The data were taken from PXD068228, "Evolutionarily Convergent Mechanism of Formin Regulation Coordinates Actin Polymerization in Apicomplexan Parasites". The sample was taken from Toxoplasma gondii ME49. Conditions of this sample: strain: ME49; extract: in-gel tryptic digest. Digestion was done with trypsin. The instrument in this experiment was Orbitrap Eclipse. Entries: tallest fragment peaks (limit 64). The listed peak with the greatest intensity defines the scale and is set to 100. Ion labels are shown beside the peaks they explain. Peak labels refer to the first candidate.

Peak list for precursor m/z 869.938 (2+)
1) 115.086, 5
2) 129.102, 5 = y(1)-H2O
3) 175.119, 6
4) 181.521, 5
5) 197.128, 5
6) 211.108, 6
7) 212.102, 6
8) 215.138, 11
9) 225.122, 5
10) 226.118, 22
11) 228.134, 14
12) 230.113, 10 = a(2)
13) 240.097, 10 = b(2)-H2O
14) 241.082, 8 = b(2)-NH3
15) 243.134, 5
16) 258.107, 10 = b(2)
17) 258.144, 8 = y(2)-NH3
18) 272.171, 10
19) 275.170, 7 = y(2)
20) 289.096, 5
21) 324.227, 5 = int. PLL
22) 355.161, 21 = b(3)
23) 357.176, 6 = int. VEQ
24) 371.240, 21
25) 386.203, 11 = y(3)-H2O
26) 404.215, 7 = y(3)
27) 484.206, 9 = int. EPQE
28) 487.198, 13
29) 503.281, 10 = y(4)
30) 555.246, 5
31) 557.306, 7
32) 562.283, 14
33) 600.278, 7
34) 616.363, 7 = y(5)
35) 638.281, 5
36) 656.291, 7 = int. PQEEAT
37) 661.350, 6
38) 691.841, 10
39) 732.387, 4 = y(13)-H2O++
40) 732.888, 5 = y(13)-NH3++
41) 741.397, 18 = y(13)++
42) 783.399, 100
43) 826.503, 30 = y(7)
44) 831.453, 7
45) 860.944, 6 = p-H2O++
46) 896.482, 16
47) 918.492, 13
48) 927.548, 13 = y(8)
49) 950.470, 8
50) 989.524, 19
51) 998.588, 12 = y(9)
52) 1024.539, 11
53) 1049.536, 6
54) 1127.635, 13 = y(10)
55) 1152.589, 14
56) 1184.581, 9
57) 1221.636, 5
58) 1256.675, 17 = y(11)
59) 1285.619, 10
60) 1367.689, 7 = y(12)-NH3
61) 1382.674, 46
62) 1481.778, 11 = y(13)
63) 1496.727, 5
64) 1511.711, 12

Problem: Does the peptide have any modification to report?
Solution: None.

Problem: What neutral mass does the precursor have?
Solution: Neutral mass = 2 × (m/z − 1.00728) = 1737.861 Da.

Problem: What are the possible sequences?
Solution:
#1 QEPQEEATPLLVEQK, probability 90%

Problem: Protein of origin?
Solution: Uncharacterized protein (TGME49_252340, S8FDU5), residues 956 to 970.

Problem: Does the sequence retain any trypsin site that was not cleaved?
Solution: None.

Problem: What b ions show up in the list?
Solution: b2 and b3.